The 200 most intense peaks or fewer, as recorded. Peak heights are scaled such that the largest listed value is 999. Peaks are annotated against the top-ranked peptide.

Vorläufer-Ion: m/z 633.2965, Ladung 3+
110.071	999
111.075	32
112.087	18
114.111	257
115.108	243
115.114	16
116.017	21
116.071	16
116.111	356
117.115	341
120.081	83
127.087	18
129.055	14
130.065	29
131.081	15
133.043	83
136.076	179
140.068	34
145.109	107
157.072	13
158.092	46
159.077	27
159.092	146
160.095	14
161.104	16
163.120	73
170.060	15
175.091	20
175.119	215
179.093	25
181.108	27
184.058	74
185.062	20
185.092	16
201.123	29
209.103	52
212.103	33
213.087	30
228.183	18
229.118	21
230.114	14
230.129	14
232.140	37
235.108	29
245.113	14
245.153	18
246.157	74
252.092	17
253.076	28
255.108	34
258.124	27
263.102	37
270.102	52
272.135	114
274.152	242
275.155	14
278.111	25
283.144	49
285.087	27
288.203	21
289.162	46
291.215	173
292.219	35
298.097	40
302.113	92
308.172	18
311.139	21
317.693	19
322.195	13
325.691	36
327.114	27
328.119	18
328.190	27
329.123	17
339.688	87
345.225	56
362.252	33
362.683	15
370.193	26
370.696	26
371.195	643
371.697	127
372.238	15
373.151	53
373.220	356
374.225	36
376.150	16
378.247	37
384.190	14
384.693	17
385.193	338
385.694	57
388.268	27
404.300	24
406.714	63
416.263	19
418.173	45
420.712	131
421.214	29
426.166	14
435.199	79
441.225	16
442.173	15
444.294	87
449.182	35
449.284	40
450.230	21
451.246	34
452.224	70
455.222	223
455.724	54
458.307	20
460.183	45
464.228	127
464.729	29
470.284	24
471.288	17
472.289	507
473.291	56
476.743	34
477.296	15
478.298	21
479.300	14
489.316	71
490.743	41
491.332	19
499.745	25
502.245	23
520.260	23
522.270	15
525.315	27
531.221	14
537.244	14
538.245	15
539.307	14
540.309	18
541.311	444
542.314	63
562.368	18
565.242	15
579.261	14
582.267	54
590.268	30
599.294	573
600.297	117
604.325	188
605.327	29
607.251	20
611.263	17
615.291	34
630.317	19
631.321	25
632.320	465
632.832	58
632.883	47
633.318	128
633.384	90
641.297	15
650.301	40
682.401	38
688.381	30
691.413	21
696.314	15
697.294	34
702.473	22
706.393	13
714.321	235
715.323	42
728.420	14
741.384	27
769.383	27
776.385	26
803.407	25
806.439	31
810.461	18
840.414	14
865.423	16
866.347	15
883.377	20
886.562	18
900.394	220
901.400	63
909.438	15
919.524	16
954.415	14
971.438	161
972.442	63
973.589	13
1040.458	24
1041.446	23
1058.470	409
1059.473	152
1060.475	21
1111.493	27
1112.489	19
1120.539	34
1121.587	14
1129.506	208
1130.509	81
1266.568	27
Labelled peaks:
mz,ion
110.071,immonium H
111.075,immonium H+i
112.087,immonium R-NH3
114.111,reporter
115.108,reporter
115.114,reporter
116.111,reporter
117.115,reporter
120.081,immonium F
131.081,int. AS-CO
133.043,immonium C(cam)
136.076,immonium Y
145.109,intact tag
158.092,y1-NH3
159.077,int. AS
159.092,immonium W
160.095,immonium W+i
175.119,y1
181.108,int. HA-CO
209.103,int. HA
212.103,int. ASA-H2O
230.114,int. ASA
230.129,int. AW-CO
235.108,int. DF-CO
246.157,a1
258.124,int. AW
263.102,int. DF
270.102,int. C[Carbamidomethyl]H-CO
272.135,y2-NH3
274.152,b1
275.155,b1+i
283.144,int. FY-CO
289.162,y2
298.097,int. C[Carbamidomethyl]H
302.113,int. WD
311.139,int. FY
345.225,a2
373.151,int. AWD
373.220,b2
374.225,b2+i
385.193,b5^2
385.694,b5^2+i
420.712,b6^2
421.214,b6^2+i
426.166,int. DFY
435.199,y3-NH3
444.294,a3
449.182,int. WDF
452.224,y3
455.222,b7-H2O^2
455.724,b7-H2O^2+i
460.183,int. SAWD
464.228,b7^2
464.729,b7^2+i
472.289,b3
473.291,b3+i
490.743,b8-H2O^2
499.745,b8^2
582.267,y4-NH3
599.294,y4
600.297,y4+i
641.297,b10-H2O^2
650.301,b10^2
696.314,y5-H2O
697.294,y5-NH3
714.321,y5
715.323,y5+i
741.384,a5
769.383,b5
840.414,b6
883.377,y6-NH3
900.394,y6
901.400,y6+i
909.438,b7-H2O
954.415,y7-NH3
971.438,y7
972.442,y7+i
1040.458,y8-H2O
1041.446,y8-NH3
1058.470,y8
1059.473,y8+i
1060.475,y8+2i
1111.493,y9-H2O
1112.489,y9-H2O+i
1129.506,y9
1130.509,y9+i
1266.568,y10
Hits:
#1 [iTRAQ4plex]-EVVC[Carbamidomethyl]HASAWDFYNR	very high
Mods: an iTRAQ 4-plex tag on the N-terminus and carbamidomethylation on C4; Chemical formula: C82[13C]3H120N23[15N]O24S; Share of listed intensity explained: 65%; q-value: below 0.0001; Stretches of unproven order: none

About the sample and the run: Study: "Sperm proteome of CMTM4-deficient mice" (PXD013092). Derived from Mus musculus. Conditions of this sample: material: sperm; itraq mix: Cmtm4 knockout and wild type. Cleavage enzyme: trypsin. Measured on Q Exactive.